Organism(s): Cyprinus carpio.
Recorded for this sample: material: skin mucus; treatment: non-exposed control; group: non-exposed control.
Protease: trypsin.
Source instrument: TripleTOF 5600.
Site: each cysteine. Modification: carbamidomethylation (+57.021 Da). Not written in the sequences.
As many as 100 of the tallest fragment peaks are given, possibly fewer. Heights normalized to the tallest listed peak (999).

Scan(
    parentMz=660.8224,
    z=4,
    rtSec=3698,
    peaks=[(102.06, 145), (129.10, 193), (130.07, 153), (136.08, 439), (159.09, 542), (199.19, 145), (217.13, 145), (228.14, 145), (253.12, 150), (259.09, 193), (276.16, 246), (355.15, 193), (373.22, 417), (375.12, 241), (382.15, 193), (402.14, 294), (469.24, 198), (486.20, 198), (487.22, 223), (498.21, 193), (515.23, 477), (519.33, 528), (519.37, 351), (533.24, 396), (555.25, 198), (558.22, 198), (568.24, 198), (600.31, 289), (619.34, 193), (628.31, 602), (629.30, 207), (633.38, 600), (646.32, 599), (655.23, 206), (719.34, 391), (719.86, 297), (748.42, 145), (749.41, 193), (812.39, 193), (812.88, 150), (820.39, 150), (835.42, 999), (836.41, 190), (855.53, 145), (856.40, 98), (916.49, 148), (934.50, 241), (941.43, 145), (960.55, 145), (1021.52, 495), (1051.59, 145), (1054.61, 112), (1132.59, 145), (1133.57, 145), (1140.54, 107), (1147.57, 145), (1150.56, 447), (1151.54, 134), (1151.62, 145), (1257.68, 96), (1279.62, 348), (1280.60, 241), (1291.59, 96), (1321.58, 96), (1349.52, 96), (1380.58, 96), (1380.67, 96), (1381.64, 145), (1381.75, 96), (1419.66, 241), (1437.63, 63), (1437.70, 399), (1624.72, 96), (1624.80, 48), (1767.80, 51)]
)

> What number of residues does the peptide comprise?
Residue count: 24.

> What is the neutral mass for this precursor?
Neutral mass: 2639.260 Da; formula: (m/z − 1.00728) × 4.

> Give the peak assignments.
y4	519.33
y5	633.38
y7	835.42
y8	934.50
y9	1021.52
y10	1150.56
y11	1279.62
y12	1380.67
y13	1437.70
y13²⁺	719.34
y14²⁺	812.39
y16	1767.80
y17²⁺	941.43
b5	533.24
b6	646.32
y1-H2O	129.10
y8-H2O	916.49
y10-H2O	1132.59
y13-H2O	1419.66
b5-CH4SO	469.24
b5-H2O	515.23
b6-H2O	628.31
b6-NH3	629.30
internal IN	228.14
internal EE	259.09
internal PFK	373.22
immonium W	159.09

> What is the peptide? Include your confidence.
LAM[Oxidation]NSIINGSWGTEESVSDNPFKK (prob. 99%)

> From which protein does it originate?
Uncharacterized protein lgals4 isoform X3 (lgals4, A0A9R0BDJ3), residues 1470 to 1493.

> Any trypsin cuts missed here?
1 missed, following K23.